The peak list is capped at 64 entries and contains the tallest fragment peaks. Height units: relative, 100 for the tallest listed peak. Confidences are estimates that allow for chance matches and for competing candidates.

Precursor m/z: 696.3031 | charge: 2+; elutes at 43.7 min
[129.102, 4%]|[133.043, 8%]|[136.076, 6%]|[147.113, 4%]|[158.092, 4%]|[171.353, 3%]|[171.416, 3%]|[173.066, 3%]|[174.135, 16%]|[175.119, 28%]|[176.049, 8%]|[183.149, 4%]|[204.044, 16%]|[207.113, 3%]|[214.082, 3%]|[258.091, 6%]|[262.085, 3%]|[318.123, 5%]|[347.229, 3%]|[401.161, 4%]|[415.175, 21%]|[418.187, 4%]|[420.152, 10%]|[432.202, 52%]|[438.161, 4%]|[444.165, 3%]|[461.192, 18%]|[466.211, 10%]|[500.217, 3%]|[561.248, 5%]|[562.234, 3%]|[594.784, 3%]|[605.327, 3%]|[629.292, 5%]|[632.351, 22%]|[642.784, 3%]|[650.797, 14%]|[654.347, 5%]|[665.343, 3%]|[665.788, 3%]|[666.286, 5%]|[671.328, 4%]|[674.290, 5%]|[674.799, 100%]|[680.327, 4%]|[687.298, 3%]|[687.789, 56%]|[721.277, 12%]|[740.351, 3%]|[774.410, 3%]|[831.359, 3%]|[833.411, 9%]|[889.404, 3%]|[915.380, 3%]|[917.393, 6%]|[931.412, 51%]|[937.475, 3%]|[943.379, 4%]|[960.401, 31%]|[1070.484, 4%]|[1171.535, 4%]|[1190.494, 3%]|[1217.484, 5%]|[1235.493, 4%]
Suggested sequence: (+43.01)-C(+57.02)TRPIC(+57.02)EPC(+57.02)R
Estimated confidence: 90%
Elemental formula: C53H90N20O18S3
Calculated mass: 1390.5904 Da
Bond coverage: 6 of 9
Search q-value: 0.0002
Stretches of unproven order: T2-R3, P4-I5, P8-C9
Interpreted peaks: 175.119 is y1, 432.202 is y3, 561.248 is y4, 721.277 is y5, 931.412 is y7, 466.211 is y7(2+), 594.784 is y9(2+), 204.044 is b1, 461.192 is b3, 671.328 is b5, 831.359 is b6, 960.401 is b7, 1217.484 is b9, 158.092 is y1-17, 318.123 is y2-17, 415.175 is y3-17, 1070.484 is y8-17, 1171.535 is y9-17, 444.165 is b3-17, 943.379 is b7-17, 176.049 is a1, 687.298 is precursor-18(2+), 687.789 is precursor-17(2+), 258.091 is int(PC(+57.02)), 500.217 is int(PIC(+57.02)E), 133.043 is imm. C(cam)

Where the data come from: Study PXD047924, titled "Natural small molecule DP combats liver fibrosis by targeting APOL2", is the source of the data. Taxon: Homo sapiens. Sample conditions: strain: LX-2; material: hepatic stellate cells (live-cell labeling); comparison: 20 µM DP-PT probe versus 20 µM DP-PT probe plus 100 µM DP. Digestion protease: trypsin. Tandem mass spectra were obtained on Q Exactive by means of HCD fragmentation.